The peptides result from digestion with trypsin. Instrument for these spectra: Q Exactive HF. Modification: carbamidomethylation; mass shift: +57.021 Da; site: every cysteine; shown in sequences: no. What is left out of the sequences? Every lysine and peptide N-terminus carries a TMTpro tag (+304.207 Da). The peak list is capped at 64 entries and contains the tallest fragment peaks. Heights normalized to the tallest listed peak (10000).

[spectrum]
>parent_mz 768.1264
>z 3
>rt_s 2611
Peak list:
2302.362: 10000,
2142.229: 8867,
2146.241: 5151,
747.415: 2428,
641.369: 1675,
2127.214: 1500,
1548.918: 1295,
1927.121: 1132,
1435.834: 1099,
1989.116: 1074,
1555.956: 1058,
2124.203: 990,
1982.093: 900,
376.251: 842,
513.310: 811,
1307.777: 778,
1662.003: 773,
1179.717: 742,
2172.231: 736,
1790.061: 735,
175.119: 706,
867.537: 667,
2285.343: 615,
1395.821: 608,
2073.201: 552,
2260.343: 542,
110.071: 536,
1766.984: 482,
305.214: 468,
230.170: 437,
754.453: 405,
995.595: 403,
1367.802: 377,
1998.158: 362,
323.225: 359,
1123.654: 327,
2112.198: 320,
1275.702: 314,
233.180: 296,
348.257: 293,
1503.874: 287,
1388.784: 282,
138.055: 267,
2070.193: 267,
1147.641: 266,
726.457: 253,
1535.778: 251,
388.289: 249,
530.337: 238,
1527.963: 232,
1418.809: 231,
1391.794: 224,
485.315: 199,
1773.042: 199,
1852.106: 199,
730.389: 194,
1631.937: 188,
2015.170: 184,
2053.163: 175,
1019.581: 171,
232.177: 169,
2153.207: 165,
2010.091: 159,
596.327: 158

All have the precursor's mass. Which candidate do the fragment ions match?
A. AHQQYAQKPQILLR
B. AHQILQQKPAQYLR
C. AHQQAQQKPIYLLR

B; AHQILQQKPAQYLR. A count of matched b and y ions gives 8 for A, 19 for B and 8 for C.

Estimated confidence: 0.99
Annotated peaks: 175.119: y1, 747.415: y6, 1179.717: y7, 1307.777: y8, 1435.834: y9, 1548.918: y10, 1662.003: y11, 1790.061: y12, 1927.121: y13, 376.251: b1, 513.310: b2, 641.369: b3, 754.453: b4, 867.537: b5, 995.595: b6, 1123.654: b7, 1555.956: b8, 1852.106: b11, 2015.170: b12, 730.389: y6-17, 1418.809: y9-17, 1773.042: y12-17, 1998.158: b12-17, 348.257: a1, 485.315: a2, 726.457: a4, 1527.963: a8, 2302.362: precursor, 110.071: imm H, 305.214: cleaved tag